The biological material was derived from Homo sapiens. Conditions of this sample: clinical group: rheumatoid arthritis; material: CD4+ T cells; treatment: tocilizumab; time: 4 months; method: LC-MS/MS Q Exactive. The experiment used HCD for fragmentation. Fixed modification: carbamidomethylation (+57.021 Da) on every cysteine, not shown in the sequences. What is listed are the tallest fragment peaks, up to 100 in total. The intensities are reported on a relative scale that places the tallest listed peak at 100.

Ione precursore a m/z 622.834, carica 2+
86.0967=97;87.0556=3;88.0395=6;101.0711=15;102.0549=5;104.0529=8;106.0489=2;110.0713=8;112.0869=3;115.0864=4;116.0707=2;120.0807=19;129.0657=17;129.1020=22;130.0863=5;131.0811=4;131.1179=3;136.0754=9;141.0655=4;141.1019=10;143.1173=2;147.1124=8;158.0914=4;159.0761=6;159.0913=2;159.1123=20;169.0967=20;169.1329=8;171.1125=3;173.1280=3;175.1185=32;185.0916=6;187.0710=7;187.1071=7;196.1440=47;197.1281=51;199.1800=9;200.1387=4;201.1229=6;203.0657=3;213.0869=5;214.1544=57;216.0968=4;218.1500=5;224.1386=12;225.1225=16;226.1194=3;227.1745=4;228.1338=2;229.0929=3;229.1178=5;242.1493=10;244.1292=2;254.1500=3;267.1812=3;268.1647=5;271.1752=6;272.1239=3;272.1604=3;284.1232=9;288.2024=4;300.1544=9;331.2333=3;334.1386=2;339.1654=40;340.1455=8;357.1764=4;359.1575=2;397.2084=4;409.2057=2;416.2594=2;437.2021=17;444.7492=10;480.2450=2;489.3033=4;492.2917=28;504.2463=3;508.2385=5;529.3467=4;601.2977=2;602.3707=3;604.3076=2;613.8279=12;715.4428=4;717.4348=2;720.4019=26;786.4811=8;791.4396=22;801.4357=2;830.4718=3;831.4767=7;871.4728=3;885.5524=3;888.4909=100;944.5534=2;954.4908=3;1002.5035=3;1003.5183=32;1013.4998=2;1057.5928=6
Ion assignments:
| m/z | ion |
|---|---|
| 888.4909 | y8+ |
| 86.0967 | imm. L/I |
| 214.1544 | a2+ |
| 339.1654 | b3-H2O+ |
| 175.1185 | y1+ |
| 1003.5183 | y9+ |
| 492.2917 | y4+ |
| 720.4019 | y6+ |
| 791.4396 | y7+ |
| 169.0967 | int PA |
| 120.0807 | imm. F |
| 437.2021 | b4-NH3+ |
| 225.1225 | b2-NH3+ |
| 101.0711 | a1+ |
| 224.1386 | b2-H2O+ |
| 613.8279 | p-H2O++ |
| 141.1019 | int PA-CO |
| 444.7492 | y8++ |
| 242.1493 | b2+ |
| 300.1544 | int AVE |
| 284.1232 | int DPA |
| 340.1455 | b3-NH3+ |
| 187.0710 | int EG |
| 201.1229 | int ID-CO |
| 185.0916 | int DP-CO |
| 88.0395 | imm. D |
| 159.0761 | int EG-CO |
| 271.1752 | y2-NH3+ |
| 229.1178 | int ID |
| 213.0869 | int DP |
| 102.0549 | imm. E |
| 508.2385 | b5-NH3+ |
| 268.1647 | int PAV |
| 288.2024 | y2+ |
| 158.0914 | y1-NH3+ |
| 357.1764 | b3+ |
| 397.2084 | int IDPA |
| 871.4728 | y8-NH3+ |
| 171.1125 | int AV |
| 112.0869 | imm. R-NH3 |
| 601.2977 | int PAVEGF |
| 143.1173 | int AV-CO |
| 334.1386 | int EGF |
| 604.3076 | y5-NH3+ |
Top candidate: QIDPAVEGFIR, very strong, 99%
Modifications: none
Explained intensity: 66%
Source protein: Stromal membrane-associated protein 2 (SMAP2, Q8WU79)
Location: 105-115
Taxon: Homo sapiens
Neutral mass: 1243.653 Da